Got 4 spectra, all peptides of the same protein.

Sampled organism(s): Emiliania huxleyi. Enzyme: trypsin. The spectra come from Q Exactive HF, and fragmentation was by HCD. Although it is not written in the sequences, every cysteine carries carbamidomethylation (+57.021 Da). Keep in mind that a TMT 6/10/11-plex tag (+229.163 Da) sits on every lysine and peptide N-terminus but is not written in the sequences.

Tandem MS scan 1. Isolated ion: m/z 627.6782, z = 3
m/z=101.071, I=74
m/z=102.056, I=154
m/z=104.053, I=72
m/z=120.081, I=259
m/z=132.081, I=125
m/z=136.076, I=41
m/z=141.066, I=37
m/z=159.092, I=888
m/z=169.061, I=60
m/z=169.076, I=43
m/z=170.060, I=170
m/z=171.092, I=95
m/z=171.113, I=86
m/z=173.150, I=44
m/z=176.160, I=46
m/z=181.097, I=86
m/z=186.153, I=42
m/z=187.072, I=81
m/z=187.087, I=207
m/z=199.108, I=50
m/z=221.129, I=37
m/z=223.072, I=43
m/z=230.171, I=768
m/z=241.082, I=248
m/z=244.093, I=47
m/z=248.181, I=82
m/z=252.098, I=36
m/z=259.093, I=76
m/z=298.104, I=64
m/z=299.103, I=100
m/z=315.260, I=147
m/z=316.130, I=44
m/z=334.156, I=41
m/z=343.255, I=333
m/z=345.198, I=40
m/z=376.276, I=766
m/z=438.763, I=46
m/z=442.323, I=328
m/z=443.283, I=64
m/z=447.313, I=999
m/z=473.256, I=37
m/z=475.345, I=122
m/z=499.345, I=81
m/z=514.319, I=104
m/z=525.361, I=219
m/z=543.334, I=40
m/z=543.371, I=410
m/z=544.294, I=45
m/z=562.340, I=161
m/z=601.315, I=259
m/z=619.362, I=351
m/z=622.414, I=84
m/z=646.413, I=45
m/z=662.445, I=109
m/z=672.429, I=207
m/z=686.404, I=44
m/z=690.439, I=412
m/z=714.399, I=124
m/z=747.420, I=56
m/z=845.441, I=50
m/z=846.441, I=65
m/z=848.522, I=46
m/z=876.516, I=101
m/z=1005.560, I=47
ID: IVTFWEEGAGDAK (prob. 99%)
Annotation: 447.313 = y2, 159.092 = Imm-W, 230.171 = cleaved tag, 376.276 = y1, 690.439 = b4, 543.371 = b3, 619.362 = y4, 343.255 = b1, 442.323 = b2, 120.081 = Imm-F, 241.082 = internal EE-H2O, 525.361 = b3-H2O, 672.429 = b4-H2O, 562.340 = y3, 102.056 = Imm-E, 315.260 = a1, 662.445 = a4, 876.516 = b5, 187.072 = internal EG, 259.093 = internal EE, 169.061 = internal EG-H2O, 747.420 = y6, 244.093 = internal AGD, 1005.560 = b6, 848.522 = a5, 316.130 = internal WE, 334.156 = internal FW

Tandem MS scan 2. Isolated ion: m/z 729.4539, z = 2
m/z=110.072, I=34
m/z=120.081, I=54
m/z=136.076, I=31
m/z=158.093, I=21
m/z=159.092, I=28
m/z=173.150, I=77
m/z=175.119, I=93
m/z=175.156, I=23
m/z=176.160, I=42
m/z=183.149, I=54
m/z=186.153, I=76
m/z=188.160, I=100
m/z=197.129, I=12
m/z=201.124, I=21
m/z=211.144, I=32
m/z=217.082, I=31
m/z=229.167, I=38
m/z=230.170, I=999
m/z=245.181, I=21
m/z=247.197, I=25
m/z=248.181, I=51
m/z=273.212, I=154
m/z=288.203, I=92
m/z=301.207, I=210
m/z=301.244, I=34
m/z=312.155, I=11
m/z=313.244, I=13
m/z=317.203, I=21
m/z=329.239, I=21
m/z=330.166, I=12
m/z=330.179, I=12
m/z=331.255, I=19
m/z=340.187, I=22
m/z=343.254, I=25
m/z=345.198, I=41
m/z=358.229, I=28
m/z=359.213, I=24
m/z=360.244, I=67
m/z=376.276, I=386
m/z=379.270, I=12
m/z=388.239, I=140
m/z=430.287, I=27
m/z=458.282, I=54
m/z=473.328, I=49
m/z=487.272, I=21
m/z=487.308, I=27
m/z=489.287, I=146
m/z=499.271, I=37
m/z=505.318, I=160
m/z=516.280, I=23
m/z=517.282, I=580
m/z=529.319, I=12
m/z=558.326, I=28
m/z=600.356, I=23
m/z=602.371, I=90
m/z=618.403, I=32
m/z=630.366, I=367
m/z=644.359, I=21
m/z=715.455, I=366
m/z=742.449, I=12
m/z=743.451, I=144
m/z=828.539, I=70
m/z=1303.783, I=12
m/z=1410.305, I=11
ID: ASEILPIEK (prob. 99%)
Annotation: 230.170 = cleaved tag, 517.282 = b3, 376.276 = y1, 630.366 = b4, 715.455 = y4, 301.207 = b1, 505.318 = y2, 273.212 = a1, 489.287 = a3, 743.451 = b5, 388.239 = b2, 602.371 = a4, 828.539 = y5, 360.244 = a2, 183.149 = internal LP-CO, 499.271 = b3-H2O, 211.144 = internal LP, 618.403 = y3, 217.082 = internal SE, 358.229 = y4++, 487.308 = y2-H2O, 340.187 = internal PIE, 330.166 = internal SEI, 312.155 = internal SEI-H2O

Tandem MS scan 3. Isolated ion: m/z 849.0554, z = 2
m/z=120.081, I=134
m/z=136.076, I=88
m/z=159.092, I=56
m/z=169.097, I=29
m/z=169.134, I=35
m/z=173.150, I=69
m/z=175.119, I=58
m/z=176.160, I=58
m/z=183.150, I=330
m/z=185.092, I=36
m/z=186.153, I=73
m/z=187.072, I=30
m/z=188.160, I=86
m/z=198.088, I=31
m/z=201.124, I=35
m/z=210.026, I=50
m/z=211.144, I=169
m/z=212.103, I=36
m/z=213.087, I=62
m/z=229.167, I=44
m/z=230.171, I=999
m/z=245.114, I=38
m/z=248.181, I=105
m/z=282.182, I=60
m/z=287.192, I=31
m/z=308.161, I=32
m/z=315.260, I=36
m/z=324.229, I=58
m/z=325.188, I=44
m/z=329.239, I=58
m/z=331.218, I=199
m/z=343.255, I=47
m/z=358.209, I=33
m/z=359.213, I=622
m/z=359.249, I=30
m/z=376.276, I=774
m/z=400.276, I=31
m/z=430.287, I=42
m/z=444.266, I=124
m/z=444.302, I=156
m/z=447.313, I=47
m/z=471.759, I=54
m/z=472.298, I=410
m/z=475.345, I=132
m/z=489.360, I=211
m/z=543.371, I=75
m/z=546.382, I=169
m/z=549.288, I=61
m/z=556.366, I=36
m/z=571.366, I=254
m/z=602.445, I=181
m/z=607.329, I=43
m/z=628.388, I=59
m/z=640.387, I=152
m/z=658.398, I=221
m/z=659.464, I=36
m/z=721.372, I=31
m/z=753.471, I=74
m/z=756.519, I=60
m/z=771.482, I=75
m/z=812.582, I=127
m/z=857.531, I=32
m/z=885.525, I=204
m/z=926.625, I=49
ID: EIVSLNPILIK (prob. 99%)
Annotation: 230.171 = cleaved tag, 376.276 = y1, 359.213 = b1, 472.298 = b2, 183.150 = internal PI-CO, 571.366 = b3, 658.398 = b4, 489.360 = y2, 885.525 = b6, 331.218 = a1, 602.445 = y3, 211.144 = internal PI, 444.302 = a2, 640.387 = b4-H2O, 812.582 = y5, 543.371 = a3, 771.482 = b5, 753.471 = b5-H2O, 324.229 = internal PIL, 926.625 = y6, 325.188 = internal LNP, 212.103 = internal NP, 201.124 = internal SL, 857.531 = a6, 359.249 = y1-NH3

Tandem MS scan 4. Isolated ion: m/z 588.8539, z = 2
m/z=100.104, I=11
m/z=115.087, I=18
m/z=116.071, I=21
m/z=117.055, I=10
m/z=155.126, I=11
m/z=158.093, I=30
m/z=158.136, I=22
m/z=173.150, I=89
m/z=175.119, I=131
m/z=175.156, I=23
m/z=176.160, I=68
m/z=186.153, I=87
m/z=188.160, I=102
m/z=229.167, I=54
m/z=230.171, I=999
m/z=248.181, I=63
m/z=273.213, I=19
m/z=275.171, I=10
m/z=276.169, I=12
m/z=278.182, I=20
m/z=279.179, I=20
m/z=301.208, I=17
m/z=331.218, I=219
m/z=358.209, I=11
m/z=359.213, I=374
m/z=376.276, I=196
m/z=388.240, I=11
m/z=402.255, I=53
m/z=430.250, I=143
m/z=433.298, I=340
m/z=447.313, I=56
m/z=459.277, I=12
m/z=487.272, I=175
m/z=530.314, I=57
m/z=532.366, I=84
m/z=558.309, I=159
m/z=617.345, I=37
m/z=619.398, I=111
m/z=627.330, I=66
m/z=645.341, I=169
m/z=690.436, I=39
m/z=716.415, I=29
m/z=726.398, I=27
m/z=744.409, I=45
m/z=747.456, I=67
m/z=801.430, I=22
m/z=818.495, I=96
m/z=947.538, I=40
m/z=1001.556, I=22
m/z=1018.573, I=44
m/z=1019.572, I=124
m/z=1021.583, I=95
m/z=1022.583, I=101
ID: EAGASVGK (prob. 99%)
Annotation: 230.171 = cleaved tag, 359.213 = b1, 433.298 = y2, 331.218 = a1, 376.276 = y1, 487.272 = b3, 645.341 = b5, 558.309 = b4, 430.250 = b2, 619.398 = y4, 818.495 = y7, 532.366 = y3, 747.456 = y6, 627.330 = b5-H2O, 530.314 = a4, 402.255 = a2, 744.409 = b6, 690.436 = y5, 617.345 = a5, 716.415 = a6, 726.398 = b6-H2O, 801.430 = b7, 459.277 = a3

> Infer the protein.
N-acetylneuraminic acid synthase (NEUB, R1BLY5).

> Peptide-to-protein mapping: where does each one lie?
EAGASVGK (35-42), EIVSLNPILIK (112-122), IVTFWEEGAGDAK (160-172), ASEILPIEK (275-283).

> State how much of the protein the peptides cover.
Coverage = 41/301 residues = 14%.